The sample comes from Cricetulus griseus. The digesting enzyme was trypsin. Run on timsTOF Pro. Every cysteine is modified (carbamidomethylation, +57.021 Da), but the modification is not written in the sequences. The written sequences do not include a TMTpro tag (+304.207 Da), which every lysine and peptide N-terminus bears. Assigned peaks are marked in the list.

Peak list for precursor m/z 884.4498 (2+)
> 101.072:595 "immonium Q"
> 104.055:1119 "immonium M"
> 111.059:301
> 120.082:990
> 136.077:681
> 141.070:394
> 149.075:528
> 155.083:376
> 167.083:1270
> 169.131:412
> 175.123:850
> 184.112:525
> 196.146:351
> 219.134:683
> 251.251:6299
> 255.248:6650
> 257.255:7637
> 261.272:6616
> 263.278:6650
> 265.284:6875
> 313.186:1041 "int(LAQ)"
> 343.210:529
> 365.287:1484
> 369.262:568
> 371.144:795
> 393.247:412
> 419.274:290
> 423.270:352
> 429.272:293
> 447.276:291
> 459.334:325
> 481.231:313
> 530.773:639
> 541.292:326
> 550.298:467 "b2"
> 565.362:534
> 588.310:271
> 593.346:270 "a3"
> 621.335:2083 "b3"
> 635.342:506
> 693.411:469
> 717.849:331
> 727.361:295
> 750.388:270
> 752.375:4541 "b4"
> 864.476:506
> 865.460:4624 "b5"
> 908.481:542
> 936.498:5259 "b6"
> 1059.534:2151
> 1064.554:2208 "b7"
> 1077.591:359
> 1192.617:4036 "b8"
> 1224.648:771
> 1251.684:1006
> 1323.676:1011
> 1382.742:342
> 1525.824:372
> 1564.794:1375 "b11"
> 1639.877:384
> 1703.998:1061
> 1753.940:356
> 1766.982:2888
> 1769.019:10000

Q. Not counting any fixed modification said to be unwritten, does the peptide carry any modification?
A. No.

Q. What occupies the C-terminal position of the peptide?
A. N, that is, asparagine.

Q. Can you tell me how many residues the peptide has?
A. Number of residues: 13.

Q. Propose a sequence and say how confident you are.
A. NMAMLAQQMQLAN 0.99

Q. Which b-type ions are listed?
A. b2, b3, b4, b5, b6, b7, b8 and b11.

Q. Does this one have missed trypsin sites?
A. None.

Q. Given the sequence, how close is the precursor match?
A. With a calculated m/z of 884.4474, the error comes to +2.7 ppm.

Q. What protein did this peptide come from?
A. Muscleblind-like protein 1 isoform X1 (Mbnl1, A0A9J7J467), residues 92 to 104.